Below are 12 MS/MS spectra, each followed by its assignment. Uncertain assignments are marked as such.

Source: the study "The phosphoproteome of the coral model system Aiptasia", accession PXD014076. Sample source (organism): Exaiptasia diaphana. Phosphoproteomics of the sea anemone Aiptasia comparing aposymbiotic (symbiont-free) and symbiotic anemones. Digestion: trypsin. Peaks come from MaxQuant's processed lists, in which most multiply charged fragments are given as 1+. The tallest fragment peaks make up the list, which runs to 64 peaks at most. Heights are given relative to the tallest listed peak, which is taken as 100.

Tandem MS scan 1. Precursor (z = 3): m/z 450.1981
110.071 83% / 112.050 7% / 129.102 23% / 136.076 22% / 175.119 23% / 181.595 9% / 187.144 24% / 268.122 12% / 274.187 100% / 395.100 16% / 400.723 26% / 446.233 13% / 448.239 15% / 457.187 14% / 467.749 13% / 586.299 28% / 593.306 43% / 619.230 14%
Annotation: y1 at 175.12; y2 at 274.19; y4 at 446.23; y5 at 593.31; b5 at 619.23; int. HFGD at 457.19; imm. H at 110.07
ID: HS[Phospho]SQVHFGDVR
Est. probability: 0.80
Alternatives: HSS[Phospho]QVHFGDVR (0.20)

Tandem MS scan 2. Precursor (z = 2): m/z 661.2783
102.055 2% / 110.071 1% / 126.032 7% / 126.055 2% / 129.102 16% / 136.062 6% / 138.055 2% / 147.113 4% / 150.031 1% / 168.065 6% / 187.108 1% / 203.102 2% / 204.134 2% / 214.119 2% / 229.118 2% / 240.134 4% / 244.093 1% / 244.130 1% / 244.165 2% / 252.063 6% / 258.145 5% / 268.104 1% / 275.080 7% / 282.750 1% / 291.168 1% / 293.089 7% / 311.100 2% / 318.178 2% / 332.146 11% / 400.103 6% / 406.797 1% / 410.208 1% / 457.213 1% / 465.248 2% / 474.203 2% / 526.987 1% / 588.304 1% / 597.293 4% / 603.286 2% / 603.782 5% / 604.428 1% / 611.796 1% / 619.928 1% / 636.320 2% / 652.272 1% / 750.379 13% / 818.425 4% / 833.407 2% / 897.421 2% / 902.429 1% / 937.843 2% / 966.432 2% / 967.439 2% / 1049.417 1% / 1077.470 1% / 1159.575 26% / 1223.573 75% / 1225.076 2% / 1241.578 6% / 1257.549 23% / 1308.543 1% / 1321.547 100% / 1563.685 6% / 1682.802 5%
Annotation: y1 at 147.11; y2 at 204.13; y4 at 318.18; y5 at 465.25; y8 at 750.38; y9 at 897.42; b2 at 258.15; y1-H2O at 129.10; y2-NH3 at 187.11; y3-NH3 at 244.13; y10-H3PO4 at 966.43; b2-H2O at 240.13; b4-H3PO4 at 474.20; b11-H3PO4 at 1077.47; p-H2O^2+ at 652.27; p at 1321.55; imm. E at 102.06; y10-H3PO4 M+1 at 967.44
ID: KES[Phospho]M[Oxidation]PTSFGGGK
Est. probability: 0.90
Mods: phosphorylation on S3 and oxidation on M4
Precursor mass error: -0.1 ppm
Order taken from the database: K1-E2, P5-S7

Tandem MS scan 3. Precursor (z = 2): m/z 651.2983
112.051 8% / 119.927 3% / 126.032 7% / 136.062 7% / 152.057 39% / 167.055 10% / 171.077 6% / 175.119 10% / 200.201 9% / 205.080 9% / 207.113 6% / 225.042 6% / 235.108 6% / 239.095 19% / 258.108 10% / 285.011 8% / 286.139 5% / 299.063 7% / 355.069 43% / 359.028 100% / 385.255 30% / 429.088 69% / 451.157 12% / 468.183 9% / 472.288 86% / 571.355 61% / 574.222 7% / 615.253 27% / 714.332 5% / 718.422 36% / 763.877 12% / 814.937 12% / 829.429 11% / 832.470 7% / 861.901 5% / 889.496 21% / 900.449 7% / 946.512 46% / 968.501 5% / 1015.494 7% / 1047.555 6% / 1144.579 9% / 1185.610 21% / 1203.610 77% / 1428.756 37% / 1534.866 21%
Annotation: y1 at 175.12; y3 at 385.26; y4 at 472.29; y5 at 571.36; y6 at 718.42; y7 at 832.47; y8 at 889.50; y9 at 946.51; y10 at 1047.56; b3-H3PO4 at 258.11
ID: S[Phospho]STGGNFVSPLR
Est. probability: 0.55
Alternatives: SS[Phospho]TGGNFVSPLR (0.40)

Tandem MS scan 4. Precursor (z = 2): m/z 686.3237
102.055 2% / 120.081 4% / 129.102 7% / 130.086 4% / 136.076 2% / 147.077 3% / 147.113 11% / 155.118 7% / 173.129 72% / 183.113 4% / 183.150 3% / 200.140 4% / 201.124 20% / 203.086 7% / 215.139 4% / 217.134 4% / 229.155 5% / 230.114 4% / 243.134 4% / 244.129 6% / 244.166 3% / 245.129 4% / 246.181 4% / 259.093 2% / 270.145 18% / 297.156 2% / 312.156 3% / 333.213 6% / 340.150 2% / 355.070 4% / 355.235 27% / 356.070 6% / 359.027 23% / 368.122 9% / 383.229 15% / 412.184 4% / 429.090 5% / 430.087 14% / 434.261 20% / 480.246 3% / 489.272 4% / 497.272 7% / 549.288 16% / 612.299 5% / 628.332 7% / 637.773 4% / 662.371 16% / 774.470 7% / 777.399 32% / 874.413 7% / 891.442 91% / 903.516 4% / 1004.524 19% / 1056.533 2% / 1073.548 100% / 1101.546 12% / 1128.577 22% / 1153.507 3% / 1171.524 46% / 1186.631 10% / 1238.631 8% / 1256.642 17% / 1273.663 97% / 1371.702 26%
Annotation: y1 at 147.11; y2 at 246.18; y3 at 333.21; y4 at 434.26; y5 at 549.29; y6 at 662.37; y7 at 777.40; y8 at 891.44; y9 at 1004.52; y10 at 1171.52; b2 at 201.12; b3 at 368.12; y1-H2O at 129.10; y1-NH3 at 130.09; y2-NH3 at 229.16; y8-NH3 at 874.41; y10-H3PO4 at 1073.55; y10-H2O at 1153.51; y11-H3PO4 at 1186.63; b2-H2O at 183.11; b3-H3PO4 at 270.15; b4-H3PO4 at 383.23; b5-H3PO4 at 497.27; b6-H3PO4 at 612.30; a2 at 173.13
ID: SIS[Phospho]LNDLDTSVK
Est. probability: 0.99
Mods: phosphorylation on S3
Precursor mass error: -0.1 ppm
Order taken from the database: S1-I2

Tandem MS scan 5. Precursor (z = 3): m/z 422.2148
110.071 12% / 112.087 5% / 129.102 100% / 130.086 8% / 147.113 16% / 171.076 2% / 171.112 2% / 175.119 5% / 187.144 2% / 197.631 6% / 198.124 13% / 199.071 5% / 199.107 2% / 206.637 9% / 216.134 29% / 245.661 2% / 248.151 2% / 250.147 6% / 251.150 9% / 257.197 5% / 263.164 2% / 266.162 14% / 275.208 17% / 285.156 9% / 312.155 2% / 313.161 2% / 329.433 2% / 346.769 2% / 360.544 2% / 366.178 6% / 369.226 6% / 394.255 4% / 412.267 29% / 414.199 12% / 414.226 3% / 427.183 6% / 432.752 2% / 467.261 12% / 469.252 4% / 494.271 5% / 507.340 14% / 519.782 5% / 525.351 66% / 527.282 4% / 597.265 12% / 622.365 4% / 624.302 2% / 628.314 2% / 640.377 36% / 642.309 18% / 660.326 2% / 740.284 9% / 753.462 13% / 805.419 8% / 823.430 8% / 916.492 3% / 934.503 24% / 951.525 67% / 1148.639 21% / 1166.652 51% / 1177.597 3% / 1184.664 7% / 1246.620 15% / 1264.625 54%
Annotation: y1 at 147.11; y2 at 275.21; y3 at 412.27; y3^2+ at 206.64; y4 at 525.35; y5 at 640.38; y6 at 753.46; y9 at 1177.60; b2 at 216.13; b6 at 740.28; y1-H2O at 129.10; y1-NH3 at 130.09; y2-H2O at 257.20; y3-H2O at 394.26; y4-H2O at 507.34; y5-H2O at 622.37; y7-H2O^2+ at 432.75; y8-H3PO4 at 951.53; b2-H2O at 198.12; b2-NH3 at 199.11; b3-H3PO4 at 285.16; b4-H3PO4 at 414.20; b5-H3PO4 at 527.28; b6-H3PO4 at 642.31; p at 1264.63; int. LH at 251.15; int. HK at 266.16; int. DLH at 366.18; int. DLHK at 494.27; imm. H at 110.07
ID: SKS[Phospho]EIDLHKK
Est. probability: 0.98
Mods: phosphorylation on S3
Precursor mass error: +0.1 ppm
Order taken from the database: S3-E4

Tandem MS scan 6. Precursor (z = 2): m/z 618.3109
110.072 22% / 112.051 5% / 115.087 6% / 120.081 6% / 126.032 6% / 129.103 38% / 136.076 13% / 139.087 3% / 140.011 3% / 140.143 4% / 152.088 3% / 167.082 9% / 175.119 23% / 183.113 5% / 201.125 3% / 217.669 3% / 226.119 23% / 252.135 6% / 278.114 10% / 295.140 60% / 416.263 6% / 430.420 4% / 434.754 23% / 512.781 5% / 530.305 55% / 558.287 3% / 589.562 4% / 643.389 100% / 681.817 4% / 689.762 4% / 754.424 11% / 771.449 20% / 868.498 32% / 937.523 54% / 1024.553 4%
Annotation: y1 at 175.12; y4 at 416.26; y5 at 530.31; y6 at 643.39; y7 at 771.45; y8 at 868.50; y8^2+ at 434.75; b2 at 201.13; y7-NH3 at 754.42; y9-H3PO4 at 937.52; y10-H3PO4 at 1024.55; y10-H3PO4^2+ at 512.78; b2-H2O at 183.11; int. PQ at 226.12
ID: ISS[Phospho]PQINGAIR
Est. probability: 0.95
Mods: phosphorylation on S3
Precursor mass error: +0.1 ppm
Order taken from the database: I1-S2, G8-I10

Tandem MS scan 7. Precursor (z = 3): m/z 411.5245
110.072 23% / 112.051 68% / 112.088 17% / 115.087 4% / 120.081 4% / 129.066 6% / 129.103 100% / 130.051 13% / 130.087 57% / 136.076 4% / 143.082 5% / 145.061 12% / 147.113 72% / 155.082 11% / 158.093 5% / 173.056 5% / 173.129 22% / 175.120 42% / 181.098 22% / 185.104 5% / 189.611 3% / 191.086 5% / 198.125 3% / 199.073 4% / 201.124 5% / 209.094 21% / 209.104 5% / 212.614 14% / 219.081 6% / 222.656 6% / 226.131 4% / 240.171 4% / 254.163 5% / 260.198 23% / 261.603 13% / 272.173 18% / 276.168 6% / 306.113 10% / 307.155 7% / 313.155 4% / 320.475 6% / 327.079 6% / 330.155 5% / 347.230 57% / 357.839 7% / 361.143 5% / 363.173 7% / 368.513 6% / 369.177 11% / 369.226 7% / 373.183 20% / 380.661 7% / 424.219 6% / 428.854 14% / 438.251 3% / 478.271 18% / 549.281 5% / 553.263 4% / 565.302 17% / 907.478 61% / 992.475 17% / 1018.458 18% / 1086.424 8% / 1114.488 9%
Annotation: y1 at 147.11; y2 at 260.20; y3 at 347.23; y4 at 478.27; y5 at 565.30; b2^2+ at 129.10; y1-NH3 at 130.09; b2-NH3 at 240.17; b4-NH3^2+ at 261.60; int. SMS at 306.11
ID: KKS[Phospho]DESMSLK
Est. probability: 0.95
Mods: phosphorylation on S3
Precursor mass error: -0.2 ppm
Order taken from the database: S3-E5

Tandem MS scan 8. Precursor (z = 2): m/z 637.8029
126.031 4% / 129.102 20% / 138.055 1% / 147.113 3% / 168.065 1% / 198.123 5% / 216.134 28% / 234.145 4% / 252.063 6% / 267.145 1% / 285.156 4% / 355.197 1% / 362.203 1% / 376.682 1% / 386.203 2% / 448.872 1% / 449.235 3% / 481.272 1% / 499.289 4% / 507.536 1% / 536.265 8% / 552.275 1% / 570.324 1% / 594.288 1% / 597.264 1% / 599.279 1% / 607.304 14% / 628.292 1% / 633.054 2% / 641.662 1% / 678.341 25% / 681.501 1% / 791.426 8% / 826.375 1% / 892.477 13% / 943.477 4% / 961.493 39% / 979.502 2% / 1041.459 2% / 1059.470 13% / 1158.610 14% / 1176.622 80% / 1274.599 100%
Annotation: y1 at 147.11; y2 at 234.15; y4 at 362.20; y5 at 449.24; y6 at 536.27; y7 at 607.30; y8 at 678.34; y9 at 791.43; y10 at 892.48; y11 at 1059.47; y12^2+ at 594.29; b2 at 216.13; b5 at 597.26; b8 at 826.38; b11 at 1041.46; y1-H2O at 129.10; y11-H3PO4 at 961.49; b2-H2O at 198.12; b3-H3PO4 at 285.16; b4-H3PO4 at 386.20; b5-H3PO4 at 499.29; b6-H3PO4 at 570.32; b11-H3PO4 at 943.48; p at 1274.60
ID: SKS[Phospho]TLAASSGASK
Est. probability: 0.95
Mods: phosphorylation on S3
Precursor mass error: -0.2 ppm
Order taken from the database: G10-A11

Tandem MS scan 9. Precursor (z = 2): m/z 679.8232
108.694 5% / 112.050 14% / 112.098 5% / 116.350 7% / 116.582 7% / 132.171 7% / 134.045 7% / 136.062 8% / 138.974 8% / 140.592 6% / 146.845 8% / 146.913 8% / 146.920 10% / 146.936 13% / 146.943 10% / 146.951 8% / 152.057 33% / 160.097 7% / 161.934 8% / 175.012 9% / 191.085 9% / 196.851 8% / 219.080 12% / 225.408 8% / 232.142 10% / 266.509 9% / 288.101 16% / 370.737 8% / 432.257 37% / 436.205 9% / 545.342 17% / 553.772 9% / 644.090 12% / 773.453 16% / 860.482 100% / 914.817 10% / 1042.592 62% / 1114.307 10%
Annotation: y2 at 232.14; y4 at 432.26; y5 at 545.34; y7 at 773.45; y8 at 860.48; b2 at 219.08; y10-H3PO4 at 1042.59; b3-H3PO4 at 288.10; a2 at 191.09
ID: SMS[Phospho]LSDLLSIGR
Est. probability: 0.98
Mods: phosphorylation on S3
Precursor mass error: +0.4 ppm
Order taken from the database: S1-M2, S3-L4, D6-L7, S9-I10, G11-R12

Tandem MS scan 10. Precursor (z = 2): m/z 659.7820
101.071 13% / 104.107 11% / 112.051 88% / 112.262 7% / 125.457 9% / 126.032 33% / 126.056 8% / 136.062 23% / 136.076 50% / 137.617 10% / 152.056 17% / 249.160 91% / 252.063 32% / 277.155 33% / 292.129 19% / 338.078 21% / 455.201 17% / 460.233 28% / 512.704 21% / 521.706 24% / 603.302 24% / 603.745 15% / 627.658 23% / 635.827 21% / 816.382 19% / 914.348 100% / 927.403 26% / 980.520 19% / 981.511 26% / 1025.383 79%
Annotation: y5 at 603.30; y9^2+ at 521.71; b2 at 277.16; b8 at 914.35; y9-H2O^2+ at 512.70; b8-H3PO4 at 816.38; b9-H2O at 1025.38; a2 at 249.16; int. YQ at 292.13; imm. Q at 101.07; imm. Y at 136.08
ID: LYQGSS[Phospho]PTEEK
Est. probability: 0.75
Alternatives: LYQGS[Phospho]SPTEEK (0.15)

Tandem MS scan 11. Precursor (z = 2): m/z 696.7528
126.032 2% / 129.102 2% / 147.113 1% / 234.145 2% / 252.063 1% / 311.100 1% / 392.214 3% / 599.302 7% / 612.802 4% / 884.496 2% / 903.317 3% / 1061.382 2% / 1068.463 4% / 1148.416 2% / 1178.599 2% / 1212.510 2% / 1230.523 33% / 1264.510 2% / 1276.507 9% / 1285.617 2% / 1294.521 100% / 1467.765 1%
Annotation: y1 at 147.11; y2 at 234.15; y4 at 392.21; y9 at 1068.46; y1-H2O at 129.10; b7-H3PO4 at 903.32; b9-H3PO4 at 1061.38; b10-H3PO4 at 1148.42
ID: [Acetyl]-S[Phospho]DEEM[Oxidation]RDASSK
Est. probability: 0.90
Mods: acetylation on the N-terminus, phosphorylation on S1 and oxidation on M5
Precursor mass error: -0.1 ppm
Order taken from the database: S1-D2, E3-D7, A8-S9

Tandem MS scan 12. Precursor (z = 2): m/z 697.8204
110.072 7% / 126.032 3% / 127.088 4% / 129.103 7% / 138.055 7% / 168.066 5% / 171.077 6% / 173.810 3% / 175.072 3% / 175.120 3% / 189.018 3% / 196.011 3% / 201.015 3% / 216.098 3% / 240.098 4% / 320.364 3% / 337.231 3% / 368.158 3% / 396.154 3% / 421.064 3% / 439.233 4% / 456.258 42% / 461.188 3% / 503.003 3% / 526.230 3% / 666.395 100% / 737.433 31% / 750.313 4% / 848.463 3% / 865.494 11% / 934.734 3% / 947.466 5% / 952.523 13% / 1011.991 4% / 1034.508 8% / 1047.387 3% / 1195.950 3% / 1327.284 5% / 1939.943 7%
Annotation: y1 at 175.12; y4 at 456.26; y6 at 666.40; y7 at 737.43; y8 at 865.49; y9 at 952.52; b2 at 175.07; y4-NH3 at 439.23; y8-NH3 at 848.46; int. SQ at 216.10
ID: SSS[Phospho]TSQAPIPSPR
Est. probability: 0.75
Alternatives: SSST[Phospho]SQAPIPSPR (0.15)